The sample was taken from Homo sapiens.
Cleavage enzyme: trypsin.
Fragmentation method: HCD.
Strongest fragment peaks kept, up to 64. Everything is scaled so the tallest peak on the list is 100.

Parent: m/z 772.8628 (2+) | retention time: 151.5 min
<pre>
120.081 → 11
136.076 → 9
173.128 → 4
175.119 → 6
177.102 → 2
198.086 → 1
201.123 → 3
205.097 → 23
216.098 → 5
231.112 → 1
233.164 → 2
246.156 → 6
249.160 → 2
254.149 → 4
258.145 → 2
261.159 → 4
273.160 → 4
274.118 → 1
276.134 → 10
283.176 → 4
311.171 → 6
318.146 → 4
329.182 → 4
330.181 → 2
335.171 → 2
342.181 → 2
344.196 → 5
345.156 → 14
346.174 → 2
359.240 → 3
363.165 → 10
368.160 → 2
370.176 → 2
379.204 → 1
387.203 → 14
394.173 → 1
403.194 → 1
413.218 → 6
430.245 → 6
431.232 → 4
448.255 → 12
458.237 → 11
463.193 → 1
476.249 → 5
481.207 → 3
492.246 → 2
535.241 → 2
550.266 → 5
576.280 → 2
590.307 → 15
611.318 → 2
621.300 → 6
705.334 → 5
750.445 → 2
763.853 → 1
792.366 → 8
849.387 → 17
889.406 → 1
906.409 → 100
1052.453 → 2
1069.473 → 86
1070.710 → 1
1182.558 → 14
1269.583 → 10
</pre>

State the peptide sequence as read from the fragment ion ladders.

Neutral precursor mass: 1543.711 Da, from m/z 772.8628 at charge 2+.

The y-ion series, read from the C-terminus, with a start of 19.018 (water plus a proton):
y1 175.119: +156.101 = R
y2 246.156: +71.037 = A
y3 359.240: +113.084 = L/I
y5 590.307: +231.067 = perhaps A + C(+57.02) (order unknown)
y6 705.334: +115.027 = D
y7 792.366: +87.032 = S
y8 849.387: +57.021 = G
y9 906.409: +57.022 = G
y10 1069.473: +163.064 = Y
y11 1182.558: +113.085 = L/I
y12 1269.583: +87.025 = S
How far from the last y ion to MH+? 275.14 = perhaps F + Q, or K + M(+15.99) (order unknown)

From the N-terminus, the b series, with one proton (1.007) as its origin:
b2 205.097: +204.090 = perhaps F + G (order unknown)
b3 276.134: +71.037 = A
b4 363.165: +87.031 = S
b5 476.249: +113.084 = L/I

These singly charged ions give only part of the sequence: <gap 204.090>ASLYGGSD<gap 231.067>LAR. Mass does not tell L from I, so L stands for either.

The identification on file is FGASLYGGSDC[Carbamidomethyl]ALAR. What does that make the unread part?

FG weighs 204.090, for the gap of 204.090.
C[Carbamidomethyl]A weighs 231.068, for the gap of 231.067.
Total: 1543.709 Da calculated, 1543.711 Da from the precursor.

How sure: 99%
Ion assignments:
mz,ion
175.12,y1
246.16,y2
359.24,y3
590.31,y5
705.33,y6
792.37,y7
849.39,y8
906.41,y9
1069.47,y10
535.24,y10++
1182.56,y11
1269.58,y12
205.10,b2
276.13,b3
363.17,b4
476.25,b5
1052.45,y10-NH3
345.16,b4-H2O
458.24,b5-H2O
621.30,b6-H2O
177.10,a2
335.17,a4
448.26,a5
763.85,prec-H2O++
173.13,internal SL-CO
198.09,internal GAS-H2O
201.12,internal SL
216.10,internal GAS
329.18,internal GASL
120.08,Imm-F
136.08,Imm-Y